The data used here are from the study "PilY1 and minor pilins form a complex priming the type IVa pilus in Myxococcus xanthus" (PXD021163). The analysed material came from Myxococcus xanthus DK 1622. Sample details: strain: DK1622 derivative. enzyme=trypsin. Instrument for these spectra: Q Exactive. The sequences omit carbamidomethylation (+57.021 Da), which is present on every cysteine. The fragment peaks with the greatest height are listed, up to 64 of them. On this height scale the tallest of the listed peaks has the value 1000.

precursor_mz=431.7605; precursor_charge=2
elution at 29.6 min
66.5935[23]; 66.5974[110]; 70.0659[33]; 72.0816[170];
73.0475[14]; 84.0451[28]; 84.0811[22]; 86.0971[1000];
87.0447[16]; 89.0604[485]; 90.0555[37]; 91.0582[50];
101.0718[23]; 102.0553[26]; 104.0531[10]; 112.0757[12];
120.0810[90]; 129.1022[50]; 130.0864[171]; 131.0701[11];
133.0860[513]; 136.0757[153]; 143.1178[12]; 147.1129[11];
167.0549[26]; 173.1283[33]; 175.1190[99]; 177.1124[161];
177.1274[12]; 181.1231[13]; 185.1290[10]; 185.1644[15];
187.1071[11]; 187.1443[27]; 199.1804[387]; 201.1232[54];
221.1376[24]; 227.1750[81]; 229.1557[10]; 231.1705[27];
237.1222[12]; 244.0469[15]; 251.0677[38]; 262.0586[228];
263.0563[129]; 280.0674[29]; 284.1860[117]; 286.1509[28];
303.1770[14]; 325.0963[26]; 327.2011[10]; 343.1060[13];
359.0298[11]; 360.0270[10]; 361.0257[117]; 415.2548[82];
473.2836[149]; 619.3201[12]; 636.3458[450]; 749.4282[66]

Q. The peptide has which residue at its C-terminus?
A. Arginine (R)

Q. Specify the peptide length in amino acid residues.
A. Its length is 7 residues.

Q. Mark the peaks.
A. 175.12: y1; 303.18: y2; 473.28: y4; 636.35: y5; 749.43: y6; 227.18: b2; 286.15: y2-NH3; 619.32: y5-NH3; 199.18: a2; 84.05: imm(Q-NH3); 86.10: imm(L/I); 101.07: imm(Q); 136.08: imm(Y)

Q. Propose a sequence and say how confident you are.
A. LLYGLQR (99%)

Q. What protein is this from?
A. Alginate export domain-containing protein (MXAN_5375, Q1D1E8), residues 468 to 474.

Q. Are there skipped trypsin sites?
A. None present.

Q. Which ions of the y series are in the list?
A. y1, y2, y4, y5 and y6.